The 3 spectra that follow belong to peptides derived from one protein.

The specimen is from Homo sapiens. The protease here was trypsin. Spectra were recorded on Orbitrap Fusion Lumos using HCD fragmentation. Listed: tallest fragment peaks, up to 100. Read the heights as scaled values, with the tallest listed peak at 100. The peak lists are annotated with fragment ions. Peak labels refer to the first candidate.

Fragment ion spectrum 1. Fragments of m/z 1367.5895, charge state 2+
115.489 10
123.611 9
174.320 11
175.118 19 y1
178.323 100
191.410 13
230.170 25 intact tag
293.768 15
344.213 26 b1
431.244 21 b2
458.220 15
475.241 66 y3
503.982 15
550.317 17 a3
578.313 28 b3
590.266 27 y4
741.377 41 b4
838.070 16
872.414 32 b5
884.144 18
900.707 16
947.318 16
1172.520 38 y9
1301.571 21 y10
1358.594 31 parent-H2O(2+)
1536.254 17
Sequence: (tmt)-NSFYMGTC(cam)QDEPEQLDDWNR
Probability correct: 99%
Alternative assignments: nothing close

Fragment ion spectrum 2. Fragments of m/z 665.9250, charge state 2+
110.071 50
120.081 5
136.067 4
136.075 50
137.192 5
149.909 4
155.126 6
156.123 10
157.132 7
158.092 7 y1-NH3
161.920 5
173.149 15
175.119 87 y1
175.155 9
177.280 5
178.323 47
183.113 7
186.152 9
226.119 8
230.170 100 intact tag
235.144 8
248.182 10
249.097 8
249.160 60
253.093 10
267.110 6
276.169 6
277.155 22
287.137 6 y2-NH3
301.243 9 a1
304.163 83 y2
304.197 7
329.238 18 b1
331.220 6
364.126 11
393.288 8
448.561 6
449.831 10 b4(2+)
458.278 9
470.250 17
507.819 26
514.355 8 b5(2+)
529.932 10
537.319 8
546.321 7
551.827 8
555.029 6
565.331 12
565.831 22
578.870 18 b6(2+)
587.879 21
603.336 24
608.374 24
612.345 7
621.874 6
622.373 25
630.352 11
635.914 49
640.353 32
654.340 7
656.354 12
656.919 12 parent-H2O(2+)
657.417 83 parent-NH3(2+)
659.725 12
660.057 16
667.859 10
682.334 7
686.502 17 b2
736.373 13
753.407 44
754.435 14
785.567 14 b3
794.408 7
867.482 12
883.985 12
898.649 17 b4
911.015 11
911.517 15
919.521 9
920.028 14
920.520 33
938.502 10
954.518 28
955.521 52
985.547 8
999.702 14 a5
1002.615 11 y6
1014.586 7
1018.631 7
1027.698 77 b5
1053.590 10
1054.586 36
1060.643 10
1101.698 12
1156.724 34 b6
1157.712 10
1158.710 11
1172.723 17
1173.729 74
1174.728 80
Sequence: (tmt)-VK(tmt)VLEER
Probability correct: 95%
Alternative assignments: nothing close

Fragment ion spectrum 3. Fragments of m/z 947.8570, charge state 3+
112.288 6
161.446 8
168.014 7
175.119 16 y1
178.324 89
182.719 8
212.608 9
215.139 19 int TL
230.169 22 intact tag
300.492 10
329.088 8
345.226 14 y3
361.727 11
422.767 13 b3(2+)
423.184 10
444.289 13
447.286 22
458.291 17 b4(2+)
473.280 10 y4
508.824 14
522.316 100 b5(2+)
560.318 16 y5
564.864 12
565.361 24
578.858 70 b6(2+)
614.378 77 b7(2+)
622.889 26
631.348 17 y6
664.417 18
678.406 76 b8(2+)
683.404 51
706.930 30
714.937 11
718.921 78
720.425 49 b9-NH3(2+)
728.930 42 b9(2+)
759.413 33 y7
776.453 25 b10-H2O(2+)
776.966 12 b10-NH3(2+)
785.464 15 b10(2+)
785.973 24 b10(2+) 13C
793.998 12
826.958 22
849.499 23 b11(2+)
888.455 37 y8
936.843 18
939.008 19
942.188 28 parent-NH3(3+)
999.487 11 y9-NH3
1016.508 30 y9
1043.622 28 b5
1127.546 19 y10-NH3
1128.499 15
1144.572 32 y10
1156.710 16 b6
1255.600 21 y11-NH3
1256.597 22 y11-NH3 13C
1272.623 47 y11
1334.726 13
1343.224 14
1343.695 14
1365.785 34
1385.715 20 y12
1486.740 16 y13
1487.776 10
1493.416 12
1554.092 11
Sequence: (tmt)-EK(tmt)QAQLAQTLQQQEQASQGLR
Probability correct: 99%
Alternative assignments: nothing close

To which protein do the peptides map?
Nuclear mitotic apparatus protein 1 (NUMA1, Q14980).